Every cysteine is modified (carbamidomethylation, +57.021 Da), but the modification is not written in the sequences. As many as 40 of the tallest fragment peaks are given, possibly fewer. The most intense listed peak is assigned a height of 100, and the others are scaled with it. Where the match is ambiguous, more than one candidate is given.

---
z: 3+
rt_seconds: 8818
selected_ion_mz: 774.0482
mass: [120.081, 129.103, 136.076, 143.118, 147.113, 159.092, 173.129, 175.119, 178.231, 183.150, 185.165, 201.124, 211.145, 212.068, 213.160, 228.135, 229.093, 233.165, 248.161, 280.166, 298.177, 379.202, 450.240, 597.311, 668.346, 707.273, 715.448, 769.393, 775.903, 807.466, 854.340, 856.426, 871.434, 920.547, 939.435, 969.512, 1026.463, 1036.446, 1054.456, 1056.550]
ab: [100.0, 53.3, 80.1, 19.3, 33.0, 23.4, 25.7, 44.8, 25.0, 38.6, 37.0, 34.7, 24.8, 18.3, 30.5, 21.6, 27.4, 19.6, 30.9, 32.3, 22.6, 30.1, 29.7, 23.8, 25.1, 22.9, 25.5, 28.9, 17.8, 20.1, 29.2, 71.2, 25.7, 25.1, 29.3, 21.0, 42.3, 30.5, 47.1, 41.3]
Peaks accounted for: y1+ at 147.11, y2+ at 248.16, y3+ at 379.20, y4+ at 450.24, y5+ at 597.31, y6+ at 668.35, y7+ at 769.39, y8+ at 856.43, y9+ at 969.51, y10+ at 1056.55, b2+ at 229.09, b6+ at 707.27, b7+ at 854.34, b9+ at 1054.46, y1-H2O+ at 129.10, b2-NH3+ at 212.07, b9-H2O+ at 1036.45, a9+ at 1026.46, internal LS-CO at 173.13, internal PL-CO at 183.15, internal LS at 201.12, internal PL at 211.15, internal NI at 228.14, internal LSP-H2O at 280.17, internal LSP at 298.18, imm. F at 120.08
Leading candidate: NNNDNIFLSPLSISTAFAMTK with a sodium ion in place of a proton (+21.982 Da); the site is not settled
Confidence: 90%
Observed mass: 2319.123 Da

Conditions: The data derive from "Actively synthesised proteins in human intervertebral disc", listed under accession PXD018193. This one is from Homo sapiens. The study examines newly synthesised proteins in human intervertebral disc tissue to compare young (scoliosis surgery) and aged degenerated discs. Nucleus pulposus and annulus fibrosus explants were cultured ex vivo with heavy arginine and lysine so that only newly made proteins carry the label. Sample conditions: material: nucleus pulposus; clinical group: adolescent idiopathic scoliosis (young, non-degenerated); treatment: ex vivo explant culture with heavy arginine and lysine in hypoxia (1% oxygen); time: 7 days; medium: arginine- and lysine-free alpha-MEM with 10% dialysed FBS, Arg6 and Lys4. Protease used: trypsin. Instrument = Orbitrap Fusion Lumos; fragmentation = HCD.